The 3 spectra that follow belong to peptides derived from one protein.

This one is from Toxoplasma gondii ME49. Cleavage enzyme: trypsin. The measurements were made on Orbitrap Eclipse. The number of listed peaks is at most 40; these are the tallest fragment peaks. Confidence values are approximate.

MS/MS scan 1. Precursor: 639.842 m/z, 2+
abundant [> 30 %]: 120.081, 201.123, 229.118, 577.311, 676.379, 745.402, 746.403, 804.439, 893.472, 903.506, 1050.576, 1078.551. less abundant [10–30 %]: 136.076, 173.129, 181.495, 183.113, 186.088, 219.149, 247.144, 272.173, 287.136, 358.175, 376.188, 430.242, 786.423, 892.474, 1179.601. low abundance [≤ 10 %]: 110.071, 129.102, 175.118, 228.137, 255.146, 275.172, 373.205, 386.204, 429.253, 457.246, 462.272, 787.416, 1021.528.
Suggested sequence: EVFVQVFGTPR [0.90]
Peak identities: 175.118 y1 +R | 272.173 y2 +P | 430.242 y4 +GT | 577.311 y5 +F | 676.379 y6 +V | 804.439 y7 +Q | 903.506 y8 +V | 1050.576 y9 +F | 229.118 b2 +EV | 376.188 b3 +F | 255.146 y2-NH3 | 786.423 y7-H2O | 787.416 y7-NH3 | 358.175 b3-H2O | 457.246 b4-H2O | 201.123 a2 | 219.149 internal VF-CO | 228.137 internal VQ | 247.144 internal VF | 120.081 imm(F)

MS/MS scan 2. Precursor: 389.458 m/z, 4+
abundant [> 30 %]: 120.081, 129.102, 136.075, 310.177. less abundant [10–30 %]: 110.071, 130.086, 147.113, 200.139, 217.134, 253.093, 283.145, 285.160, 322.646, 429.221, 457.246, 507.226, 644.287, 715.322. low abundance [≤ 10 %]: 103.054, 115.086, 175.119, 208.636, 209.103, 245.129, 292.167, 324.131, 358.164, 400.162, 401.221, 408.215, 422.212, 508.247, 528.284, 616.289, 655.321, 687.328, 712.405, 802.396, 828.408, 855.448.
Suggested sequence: AKPFFDHALAFYK [0.99]
Peak identities: 147.113 y1 +K | 310.177 y2 +Y | 457.246 y3 +F | 528.284 y4 +A | 712.405 y6 +AL | 200.139 b2 +AK | 422.212 b7 2+ | 129.102 y1-H2O | 130.086 y1-NH3 | 292.167 y2-H2O | 209.103 internal HA | 217.134 internal PF-CO | 245.129 internal PF | 253.093 internal DH | 324.131 internal DHA | 400.162 internal FDH | 507.226 internal PFFD | 644.287 internal PFFDH | 715.322 internal PFFDHA | 110.071 imm(H) | 120.081 imm(F) | 136.075 imm(Y)

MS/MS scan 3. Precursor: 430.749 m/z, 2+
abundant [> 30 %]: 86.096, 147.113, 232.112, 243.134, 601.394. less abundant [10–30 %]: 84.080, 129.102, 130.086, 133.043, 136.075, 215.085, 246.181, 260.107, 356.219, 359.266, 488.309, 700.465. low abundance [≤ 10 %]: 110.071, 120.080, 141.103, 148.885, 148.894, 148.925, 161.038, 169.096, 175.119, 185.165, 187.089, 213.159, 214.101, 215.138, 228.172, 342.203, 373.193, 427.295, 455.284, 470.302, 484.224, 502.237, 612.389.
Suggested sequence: C(+57.02)VLEIVK [0.99]
Peak identities: 147.113 y1 +K | 246.181 y2 +V | 359.266 y3 +I | 488.309 y4 +E | 601.394 y5 +L | 700.465 y6 +V | 260.107 b2 +C(+57.02)V | 373.193 b3 +L | 502.237 b4 +E | 129.102 y1-H2O | 130.086 y1-NH3 | 228.172 y2-H2O | 470.302 y4-H2O | 484.224 b4-H2O | 133.043 a1 | 232.112 a2 | 185.165 internal VL-CO | 213.159 internal VL | 215.138 internal LE-CO | 243.134 internal LE | 342.203 internal VLE | 356.219 internal LEI | 84.080 imm(K-NH3) | 86.096 imm(L/I)

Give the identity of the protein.
Brix domain-containing protein (TGME49_222000, S8GJK5).

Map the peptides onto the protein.
EVFVQVFGTPR (359-369), AKPFFDHALAFYK (374-386), CVLEIVK (425-431).

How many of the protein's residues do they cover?
31 of 517 residues; coverage 6%.